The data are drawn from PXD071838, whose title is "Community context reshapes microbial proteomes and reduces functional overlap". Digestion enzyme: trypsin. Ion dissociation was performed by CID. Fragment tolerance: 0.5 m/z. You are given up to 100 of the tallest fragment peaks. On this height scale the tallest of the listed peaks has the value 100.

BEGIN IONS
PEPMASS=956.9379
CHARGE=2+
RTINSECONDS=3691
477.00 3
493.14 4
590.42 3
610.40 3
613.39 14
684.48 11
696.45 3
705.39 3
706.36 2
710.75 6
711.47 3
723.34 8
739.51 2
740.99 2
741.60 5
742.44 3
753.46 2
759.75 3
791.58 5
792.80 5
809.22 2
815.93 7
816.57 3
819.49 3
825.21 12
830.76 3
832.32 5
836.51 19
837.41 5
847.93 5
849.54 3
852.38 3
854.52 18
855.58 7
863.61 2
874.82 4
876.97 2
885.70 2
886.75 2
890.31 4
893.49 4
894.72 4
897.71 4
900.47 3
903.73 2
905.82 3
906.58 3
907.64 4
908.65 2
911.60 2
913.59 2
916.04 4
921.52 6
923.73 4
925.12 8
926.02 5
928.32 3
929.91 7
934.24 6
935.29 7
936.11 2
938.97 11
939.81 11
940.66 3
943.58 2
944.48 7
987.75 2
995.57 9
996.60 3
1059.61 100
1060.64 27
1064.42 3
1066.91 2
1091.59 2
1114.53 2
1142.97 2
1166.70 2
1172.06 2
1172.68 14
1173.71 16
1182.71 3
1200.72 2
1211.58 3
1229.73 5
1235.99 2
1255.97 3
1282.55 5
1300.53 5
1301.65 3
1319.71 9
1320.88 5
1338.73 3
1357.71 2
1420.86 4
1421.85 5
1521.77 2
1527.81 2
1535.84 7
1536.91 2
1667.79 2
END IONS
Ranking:
  TYLDTM(+15.99)LPDYAGYM(+15.99)VK: very strong, 99%
Modifications: oxidation on M6 and oxidation on M14; Calculated monoisotopic mass: 1911.8634 Da; Explained intensity: 48%; Bonds covered: 9 of 15; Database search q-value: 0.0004; Species: Butyrivibrio fibrisolvens
Fragment annotation: {"1059.61": "y(9)", "1060.64": "y(9) 13C", "836.51": "b(7)-18", "854.52": "b(7)", "613.39": "y(5)", "1172.68": "y(10)", "825.21": "y(14)^2+", "684.48": "y(6)", "1319.71": "y(11)", "723.34": "b(6)-18", "944.48": "y(8)-18", "855.58": "b(7) 13C", "1535.84": "y(13)", "837.41": "b(7)-18 13C", "1229.73": "b(10)", "1320.88": "y(11) 13C", "1211.58": "b(10)-18", "1357.71": "b(12)", "1667.79": "b(14)", "1536.91": "y(13) 13C"}